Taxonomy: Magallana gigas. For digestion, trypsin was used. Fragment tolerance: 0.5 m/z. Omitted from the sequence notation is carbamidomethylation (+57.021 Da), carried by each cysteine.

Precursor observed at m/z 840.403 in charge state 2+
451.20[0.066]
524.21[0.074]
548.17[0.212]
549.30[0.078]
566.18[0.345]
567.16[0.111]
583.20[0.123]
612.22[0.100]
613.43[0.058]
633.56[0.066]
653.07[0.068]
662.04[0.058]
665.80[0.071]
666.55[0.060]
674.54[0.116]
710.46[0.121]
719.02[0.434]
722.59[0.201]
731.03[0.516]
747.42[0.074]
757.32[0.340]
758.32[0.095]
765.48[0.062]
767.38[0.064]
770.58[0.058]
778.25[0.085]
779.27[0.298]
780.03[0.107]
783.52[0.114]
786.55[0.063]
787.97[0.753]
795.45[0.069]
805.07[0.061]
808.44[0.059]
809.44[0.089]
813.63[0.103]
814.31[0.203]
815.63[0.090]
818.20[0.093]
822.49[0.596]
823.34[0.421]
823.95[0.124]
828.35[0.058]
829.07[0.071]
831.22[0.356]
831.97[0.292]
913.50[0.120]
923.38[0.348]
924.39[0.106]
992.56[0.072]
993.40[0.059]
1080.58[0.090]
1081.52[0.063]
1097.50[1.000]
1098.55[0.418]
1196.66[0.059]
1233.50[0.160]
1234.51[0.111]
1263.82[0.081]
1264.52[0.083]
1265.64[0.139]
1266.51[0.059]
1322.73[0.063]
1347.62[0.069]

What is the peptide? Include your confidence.
NEGGGPAPSRPGGVNLNS (90%)

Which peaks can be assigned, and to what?
b7-NH3	566.18
b7-NH3 isotope	567.16
b7	583.20
y14^2+	662.04
y16^2+	719.02
b16^2+	731.03
y8	757.32
y8 isotope	758.32
b9	767.38
y17^2+	783.52
b17^2+	787.97
p-H2O^2+	831.22
y9	913.50
b10	923.38
b10 isotope	924.39
y11-NH3	1080.58
y11-NH3 isotope	1081.52
y11	1097.50
y11 isotope	1098.55
b14	1233.50
b14 isotope	1234.51
y13	1265.64
y13 isotope	1266.51
y14	1322.73
b15	1347.62

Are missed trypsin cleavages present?
None were missed.